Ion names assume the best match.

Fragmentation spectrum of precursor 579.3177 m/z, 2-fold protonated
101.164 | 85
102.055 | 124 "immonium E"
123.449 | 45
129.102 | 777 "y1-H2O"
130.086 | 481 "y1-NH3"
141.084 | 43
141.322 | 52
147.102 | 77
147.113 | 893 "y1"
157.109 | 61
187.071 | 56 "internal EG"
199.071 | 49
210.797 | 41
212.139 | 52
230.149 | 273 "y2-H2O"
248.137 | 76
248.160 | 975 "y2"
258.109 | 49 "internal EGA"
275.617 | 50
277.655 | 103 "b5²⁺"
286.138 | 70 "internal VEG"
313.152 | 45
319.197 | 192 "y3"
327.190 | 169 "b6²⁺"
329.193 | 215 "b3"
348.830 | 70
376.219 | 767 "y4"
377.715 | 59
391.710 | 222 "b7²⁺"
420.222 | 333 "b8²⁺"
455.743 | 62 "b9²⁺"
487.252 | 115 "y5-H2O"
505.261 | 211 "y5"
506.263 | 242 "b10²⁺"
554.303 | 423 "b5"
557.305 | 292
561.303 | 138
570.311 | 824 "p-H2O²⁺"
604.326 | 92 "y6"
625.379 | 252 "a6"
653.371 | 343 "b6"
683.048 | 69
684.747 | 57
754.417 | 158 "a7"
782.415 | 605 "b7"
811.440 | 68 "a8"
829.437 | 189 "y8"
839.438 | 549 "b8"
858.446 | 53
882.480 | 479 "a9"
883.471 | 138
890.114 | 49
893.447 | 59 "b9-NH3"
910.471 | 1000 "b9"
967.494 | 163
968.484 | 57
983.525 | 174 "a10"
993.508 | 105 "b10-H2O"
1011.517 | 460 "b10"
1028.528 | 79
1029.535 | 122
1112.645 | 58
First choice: RATPQVEGATK (99%)
Molecular formula: C48H84N16O17
Error: +0.7 ppm
Matched intensity: 85%
From protein: Large ribosomal subunit protein uL4 C-terminal domain-containing protein (AXG93_2779s1090, A0A176W4M1)
Measured neutral mass: 1156.621 Da
Residues the ladder does not order: R1-T3, P4-Q5

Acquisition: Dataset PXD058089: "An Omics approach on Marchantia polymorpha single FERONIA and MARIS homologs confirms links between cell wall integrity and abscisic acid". The sample derives from Marchantia polymorpha. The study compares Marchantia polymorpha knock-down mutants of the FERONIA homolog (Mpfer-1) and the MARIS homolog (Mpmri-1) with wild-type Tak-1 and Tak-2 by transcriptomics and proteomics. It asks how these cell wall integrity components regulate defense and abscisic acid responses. Sample details: run type: fraction series; material: thallus with rhizoids; pooled conditions: Tak-1, Tak-2, Mpfer-1, Mpmri-1; extract: strong cation exchange fractionation; fraction: SCX fraction 7. The protein sample was treated with trypsin for digestion. Data were collected with HCD fragmentation on Q Exactive Plus.